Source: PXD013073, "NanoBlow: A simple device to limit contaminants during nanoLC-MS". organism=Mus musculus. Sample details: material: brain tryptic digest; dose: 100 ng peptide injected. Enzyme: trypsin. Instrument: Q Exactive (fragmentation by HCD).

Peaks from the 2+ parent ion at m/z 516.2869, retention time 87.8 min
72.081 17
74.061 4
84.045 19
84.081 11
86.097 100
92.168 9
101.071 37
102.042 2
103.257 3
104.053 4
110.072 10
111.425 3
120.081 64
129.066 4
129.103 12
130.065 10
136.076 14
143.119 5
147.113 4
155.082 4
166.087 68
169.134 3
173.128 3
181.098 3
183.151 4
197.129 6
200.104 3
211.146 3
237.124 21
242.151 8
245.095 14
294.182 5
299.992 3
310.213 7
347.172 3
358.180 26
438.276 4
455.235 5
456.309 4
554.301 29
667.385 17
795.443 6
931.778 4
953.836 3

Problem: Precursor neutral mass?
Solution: Applying (m/z − 1.00728) × 2 yields 1030.559 Da.

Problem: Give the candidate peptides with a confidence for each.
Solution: M(+15.99)PIPVIQAF
Estimated probability: 95%

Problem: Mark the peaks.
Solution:
166.087 → y1
237.124 → y2
245.095 → b2
358.180 → b3
455.235 → b4
554.301 → b5
667.385 → b6
795.443 → b7
347.172 → y3-H2O
181.098 → b2-CH4SO
294.182 → b3-CH4SO
169.134 → internal PV-CO
183.151 → internal PI-CO
197.129 → internal PV
200.104 → internal QA
211.146 → internal PI
242.151 → internal IQ
310.213 → internal IPV
72.081 → immonium V
84.045 → immonium Q-NH3
86.097 → immonium L/I
101.071 → immonium Q
104.053 → immonium M
120.081 → immonium F

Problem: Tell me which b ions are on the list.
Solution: b2, b3, b4, b5, b6 and b7.

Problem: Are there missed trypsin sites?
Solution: Zero missed sites.